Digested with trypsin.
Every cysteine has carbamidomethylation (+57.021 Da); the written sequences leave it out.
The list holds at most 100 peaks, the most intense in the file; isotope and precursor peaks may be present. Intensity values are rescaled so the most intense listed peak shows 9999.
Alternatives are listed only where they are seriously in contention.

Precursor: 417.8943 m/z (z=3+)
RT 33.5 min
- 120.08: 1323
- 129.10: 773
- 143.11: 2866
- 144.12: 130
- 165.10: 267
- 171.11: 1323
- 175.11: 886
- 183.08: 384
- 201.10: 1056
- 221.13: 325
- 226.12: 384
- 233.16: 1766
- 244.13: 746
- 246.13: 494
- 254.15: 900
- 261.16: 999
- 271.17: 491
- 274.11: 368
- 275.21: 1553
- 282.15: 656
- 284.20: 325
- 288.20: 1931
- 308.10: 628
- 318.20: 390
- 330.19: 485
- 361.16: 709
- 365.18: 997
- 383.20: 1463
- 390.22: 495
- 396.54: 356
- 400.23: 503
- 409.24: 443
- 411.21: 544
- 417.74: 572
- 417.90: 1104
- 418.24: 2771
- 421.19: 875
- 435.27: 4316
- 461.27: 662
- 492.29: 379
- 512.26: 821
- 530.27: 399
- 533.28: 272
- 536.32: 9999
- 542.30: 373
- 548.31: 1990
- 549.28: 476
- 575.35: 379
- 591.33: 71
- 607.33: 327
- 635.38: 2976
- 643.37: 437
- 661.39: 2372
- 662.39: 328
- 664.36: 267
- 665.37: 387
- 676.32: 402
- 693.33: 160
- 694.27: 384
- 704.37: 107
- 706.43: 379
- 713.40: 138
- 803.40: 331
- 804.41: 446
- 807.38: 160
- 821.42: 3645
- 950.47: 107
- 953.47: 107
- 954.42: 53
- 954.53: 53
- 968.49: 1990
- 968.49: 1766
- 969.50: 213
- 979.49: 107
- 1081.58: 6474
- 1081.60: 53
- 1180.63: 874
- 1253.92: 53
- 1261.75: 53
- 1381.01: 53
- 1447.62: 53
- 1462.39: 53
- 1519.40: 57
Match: AVIFCLSADKK [secure]
Molecular formula: C56H94N14O16S | Theoretical neutral mass: 1250.6693 Da | Bonds covered: 9 of 10
Matched peaks: 1081.58 -> y9 | 821.42 -> y7 | 143.11 -> a2 | 661.39 -> y6 | 548.31 -> y5 | 968.49 -> y8 | 275.21 -> y2 | 120.08 -> imm. F | 171.11 -> b2 | 417.90 -> precursor+++ | 421.19 -> internal-IFC | 1180.63 -> y10 | 129.10 -> y1-H2O | 361.16 -> internal-CLS | 461.27 -> y4 | 411.21 -> y7++ | 390.22 -> y3 | 804.41 -> y7-NH3 | 643.37 -> y6-H2O | 530.27 -> y5-H2O | 803.40 -> y7-H2O | 662.39 -> y6 13C | 284.20 -> b3 | 969.50 -> y8 13C | 144.12 -> a2 13C | 950.47 -> y8-H2O | 704.37 -> b6